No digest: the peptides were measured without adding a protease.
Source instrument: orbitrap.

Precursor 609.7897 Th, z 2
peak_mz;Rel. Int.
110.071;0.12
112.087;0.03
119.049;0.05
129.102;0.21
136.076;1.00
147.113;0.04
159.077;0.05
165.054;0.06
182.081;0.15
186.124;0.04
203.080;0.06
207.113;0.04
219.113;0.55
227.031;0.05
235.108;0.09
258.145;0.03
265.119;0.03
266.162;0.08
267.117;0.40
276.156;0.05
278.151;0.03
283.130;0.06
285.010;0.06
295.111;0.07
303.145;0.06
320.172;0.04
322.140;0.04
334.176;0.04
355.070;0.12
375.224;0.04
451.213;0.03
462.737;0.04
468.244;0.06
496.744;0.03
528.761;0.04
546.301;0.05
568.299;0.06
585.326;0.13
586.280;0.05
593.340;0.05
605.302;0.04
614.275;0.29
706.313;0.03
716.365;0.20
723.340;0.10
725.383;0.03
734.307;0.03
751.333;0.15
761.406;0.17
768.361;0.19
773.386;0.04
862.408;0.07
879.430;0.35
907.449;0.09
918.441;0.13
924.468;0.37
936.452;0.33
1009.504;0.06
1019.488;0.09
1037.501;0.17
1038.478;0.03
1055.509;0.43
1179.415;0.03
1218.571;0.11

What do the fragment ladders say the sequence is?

Taking the precursor at m/z 609.7897 with its charge of 2+, we get a neutral mass of 1217.565 Da.

From a start of water plus a proton (19.018), the y ions read from the C-terminal end:
y1 182.081: +163.063 = Y
y2 283.130: +101.049 = T
y4 468.244: +185.114 = a gap (could be G + K, in either order)
y5 605.302: +137.058 = H
y6 761.406: +156.104 = R
y7 924.468: +163.062 = Y
y8 1055.509: +131.041 = M
What remains between the final y ion and the whole peptide (MH+)? 163.06 = Y

b ladder as read from the N-terminus, with a proton (1.007) as the base:
b2 295.111: +294.104 = a gap (could be F + M(+15.99), or M + Y, in either order)
b4 614.275: +319.164 = a gap (could be R + Y, in either order)
b5 751.333: +137.058 = H
b6 879.430: +128.097 = K
b7 936.452: +57.022 = G
b8 1037.501: +101.049 = T
Subtract the last b ion from the whole peptide (MH+, less water): 163.06 = Y

This spectrum was matched to YMYRHKGTY, which has a computed mass of 1217.565 Da.

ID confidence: 0.99
Peak identities: {"110.07": "H immonium", "112.09": "R-NH3 immonium", "136.08": "Y immonium", "159.08": "GT internal", "182.08": "y1", "186.12": "KG internal", "265.12": "y2-H2O", "266.16": "HK internal", "267.12": "a2", "283.13": "y2", "295.11": "b2", "320.17": "YR internal", "322.14": "y3-H2O", "451.21": "y4-NH3", "462.74": "y7++", "468.24": "y4", "585.33": "YRHK internal", "586.28": "a4", "605.30": "y5", "614.28": "b4", "723.34": "a5", "734.31": "b5-NH3", "751.33": "b5", "761.41": "y6", "862.41": "b6-NH3", "879.43": "b6", "907.45": "y7-NH3", "918.44": "b7-H2O", "924.47": "y7", "936.45": "b7", "1009.50": "a8", "1019.49": "b8-H2O", "1037.50": "b8", "1038.48": "y8-NH3", "1055.51": "y8", "1218.57": "parent"}